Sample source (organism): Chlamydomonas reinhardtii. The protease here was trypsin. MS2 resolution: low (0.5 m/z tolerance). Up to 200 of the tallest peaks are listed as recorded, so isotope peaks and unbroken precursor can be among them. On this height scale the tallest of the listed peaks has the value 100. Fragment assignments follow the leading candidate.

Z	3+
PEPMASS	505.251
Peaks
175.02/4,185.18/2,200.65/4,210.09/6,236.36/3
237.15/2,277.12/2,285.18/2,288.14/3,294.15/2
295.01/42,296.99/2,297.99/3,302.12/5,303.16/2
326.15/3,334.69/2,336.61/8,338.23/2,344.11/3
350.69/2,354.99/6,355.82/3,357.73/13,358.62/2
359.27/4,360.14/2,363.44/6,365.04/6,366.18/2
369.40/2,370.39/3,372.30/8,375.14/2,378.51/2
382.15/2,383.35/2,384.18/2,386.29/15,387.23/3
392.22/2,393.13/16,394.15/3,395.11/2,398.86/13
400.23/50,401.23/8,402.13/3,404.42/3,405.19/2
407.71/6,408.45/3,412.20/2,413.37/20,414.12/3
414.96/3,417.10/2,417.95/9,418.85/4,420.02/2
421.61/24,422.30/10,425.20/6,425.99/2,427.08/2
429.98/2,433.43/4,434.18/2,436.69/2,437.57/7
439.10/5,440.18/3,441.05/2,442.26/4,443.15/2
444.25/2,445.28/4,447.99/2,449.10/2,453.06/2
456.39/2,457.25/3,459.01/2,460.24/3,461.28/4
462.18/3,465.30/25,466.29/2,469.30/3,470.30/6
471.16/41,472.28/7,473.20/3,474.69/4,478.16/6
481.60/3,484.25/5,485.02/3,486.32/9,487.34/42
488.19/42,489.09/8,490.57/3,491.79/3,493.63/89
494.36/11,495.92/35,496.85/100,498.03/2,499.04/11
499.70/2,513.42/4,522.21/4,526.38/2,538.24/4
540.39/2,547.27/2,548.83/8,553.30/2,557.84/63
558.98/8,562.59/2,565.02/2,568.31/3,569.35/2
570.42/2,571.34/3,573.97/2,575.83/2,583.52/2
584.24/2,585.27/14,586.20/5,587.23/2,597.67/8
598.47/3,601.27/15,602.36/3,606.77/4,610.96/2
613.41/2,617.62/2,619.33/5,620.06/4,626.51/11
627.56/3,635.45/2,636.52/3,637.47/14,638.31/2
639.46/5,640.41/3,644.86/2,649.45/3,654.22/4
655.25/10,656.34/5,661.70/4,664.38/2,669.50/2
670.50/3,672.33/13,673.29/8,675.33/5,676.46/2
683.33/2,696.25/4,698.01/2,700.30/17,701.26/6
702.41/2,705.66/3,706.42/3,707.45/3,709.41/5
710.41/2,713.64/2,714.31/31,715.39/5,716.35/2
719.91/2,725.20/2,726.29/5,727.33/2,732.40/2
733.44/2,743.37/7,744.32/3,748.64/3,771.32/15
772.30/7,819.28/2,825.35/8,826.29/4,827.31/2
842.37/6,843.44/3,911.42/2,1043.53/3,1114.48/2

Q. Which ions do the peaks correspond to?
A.
- y3 +PQR, 400.23
- y4 +A, 471.16
- y5 +N, 585.27
- y6 +S, 672.33
- y6^2+, 336.61
- y7 +A, 743.37
- b2 +WD, 302.12
- b4 +AL, 486.32
- b5 +D, 601.27
- b6 +V, 700.30
- b7 +A, 771.32
- b7^2+, 386.29
- b8 +A, 842.37
- b8^2+, 421.61
- b9^2+ +S, 465.30
- b10 +N, 1043.53
- b11^2+ +A, 557.84
- y8-H2O^2+, 398.86
- y6-NH3 or y13-H2O^2+, 655.25
- y3 isotope, 401.23
- y4 isotope, 472.28
- y5 isotope, 586.20
- b5 isotope, 602.36
- y6 isotope, 673.29
- b6 isotope, 701.26
- y7 isotope, 744.32
- b7 isotope, 772.30
- b8 isotope, 843.44

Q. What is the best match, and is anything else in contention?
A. WDALDVAASNAPQR
How sure: 99%

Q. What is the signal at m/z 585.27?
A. The ion at m/z 585.27 is y5, corresponding to the last 5 residues (NAPQR), charge 1+.

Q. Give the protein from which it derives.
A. Uncharacterized protein (CHLRE_06g254600v5, A0A2K3DM91), residues 211 to 224.